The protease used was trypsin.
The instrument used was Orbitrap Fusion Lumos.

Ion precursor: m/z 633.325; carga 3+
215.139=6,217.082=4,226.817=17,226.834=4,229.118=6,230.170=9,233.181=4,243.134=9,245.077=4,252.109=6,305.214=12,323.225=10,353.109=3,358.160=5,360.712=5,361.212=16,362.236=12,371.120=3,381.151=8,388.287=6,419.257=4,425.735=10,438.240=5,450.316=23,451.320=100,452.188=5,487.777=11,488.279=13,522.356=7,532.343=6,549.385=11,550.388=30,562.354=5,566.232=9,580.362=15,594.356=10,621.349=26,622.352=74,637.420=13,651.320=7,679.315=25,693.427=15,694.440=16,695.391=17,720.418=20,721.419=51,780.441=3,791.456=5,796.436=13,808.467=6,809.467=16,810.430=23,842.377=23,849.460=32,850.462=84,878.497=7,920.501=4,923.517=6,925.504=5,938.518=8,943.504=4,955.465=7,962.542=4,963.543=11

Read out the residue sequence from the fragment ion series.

Precursor (3+) at m/z 633.325: neutral mass 1896.953 Da.

y ladder, starting at 19.018 for water plus a proton, read from the C-terminus:
y1 451.320: +432.302 = K(+304.21)
y2 580.362: +129.042 = E
y3 695.391: +115.029 = D
y4 796.436: +101.045 = T
y5 943.504: +147.068 = F
The whole peptide (MH+) lies 954.46 above the last y ion, matching residues not identified by this step

b-ion series, N-terminus onward, starting at 1.007 (a proton):
b2 252.109: +251.102 = a gap (could be H + N, in either order)
b3 381.151: +129.042 = E
b4 452.188: +71.037 = A
b? 566.232: +114.044 = perhaps N, or G + G
b? 679.315: +113.083 = L/I
b? 842.377: +163.062 = Y
b? 955.465: +113.088 = L/I

Reading, N- to C-terminus: {251.102}EA{114.044}LYLFTDEK(tmtpro) (unresolved stretches are given as masses). I and L are not distinguished.

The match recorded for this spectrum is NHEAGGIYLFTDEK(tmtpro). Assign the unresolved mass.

251.102 Da is NH, whose residues add up to 251.102.
114.044 Da is GG, whose residues add up to 114.043.
Whole peptide: calculated 1896.954 Da, measured 1896.953.

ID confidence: 0.99
Explained peaks: 451.32 [y1]; 580.36 [y2]; 695.39 [y3]; 796.44 [y4]; 943.50 [y5]; 252.11 [b2]; 381.15 [b3]; 452.19 [b4]; 566.23 [b6]; 679.32 [b7]; 842.38 [b8]; 955.47 [b9]; 562.35 [y2-18]; 651.32 [a7]; 305.21 [cleaved tag]